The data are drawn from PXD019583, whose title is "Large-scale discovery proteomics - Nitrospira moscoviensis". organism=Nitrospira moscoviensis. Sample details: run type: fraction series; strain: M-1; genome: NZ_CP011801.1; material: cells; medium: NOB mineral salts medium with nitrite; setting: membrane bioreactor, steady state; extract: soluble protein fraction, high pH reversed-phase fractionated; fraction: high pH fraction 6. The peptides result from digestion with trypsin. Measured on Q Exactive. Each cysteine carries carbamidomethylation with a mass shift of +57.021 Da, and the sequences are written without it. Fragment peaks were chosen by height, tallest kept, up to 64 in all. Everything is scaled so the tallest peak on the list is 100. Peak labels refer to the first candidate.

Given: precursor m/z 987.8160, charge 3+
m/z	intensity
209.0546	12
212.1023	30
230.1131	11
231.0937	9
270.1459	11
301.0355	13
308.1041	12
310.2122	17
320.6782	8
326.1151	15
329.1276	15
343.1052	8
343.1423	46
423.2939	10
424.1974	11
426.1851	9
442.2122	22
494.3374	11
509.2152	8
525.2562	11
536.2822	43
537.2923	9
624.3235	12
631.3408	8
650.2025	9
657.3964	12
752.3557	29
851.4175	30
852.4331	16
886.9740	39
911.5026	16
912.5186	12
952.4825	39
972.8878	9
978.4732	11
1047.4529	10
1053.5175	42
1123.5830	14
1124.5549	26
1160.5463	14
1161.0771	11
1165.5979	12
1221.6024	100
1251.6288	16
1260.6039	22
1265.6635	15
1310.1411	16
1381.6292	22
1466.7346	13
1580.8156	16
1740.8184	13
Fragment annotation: 536.2822 y4 | 752.3557 y6 | 851.4175 y7 | 952.4825 y8 | 1053.5175 y9 | 1124.5549 y10 | 1221.6024 y11 | 1381.6292 y12 | 1160.5463 y21^2 | 1260.6039 y23^2 | 1310.1411 y24^2 | 212.1023 b2 | 343.1423 b3 | 442.2122 b4 | 911.5026 b8 | 1123.5830 b10 | 1251.6288 b12 | 1580.8156 b15 | 1740.8184 b16 | 326.1151 b3-NH3 | 424.1974 b4-H2O | 525.2562 b5-H2O | 624.3235 b6-H2O | 231.0937 int TE | 329.1276 int CPA
ID: NPMVTVLRPDGAVTECPATTVTDVFDR (confident)
Molecular formula: C126H205N35O43S2; Theoretical neutral mass: 2960.4372 Da; Mass error: -3.7 ppm; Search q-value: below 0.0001; Source protein: Putative Helicase (C-terminal) (NITMOv2_2415, A0A0K2GCZ6); Position in protein: 315-341; Species: Nitrospira moscoviensis; Precursor neutral mass: 2960.426 Da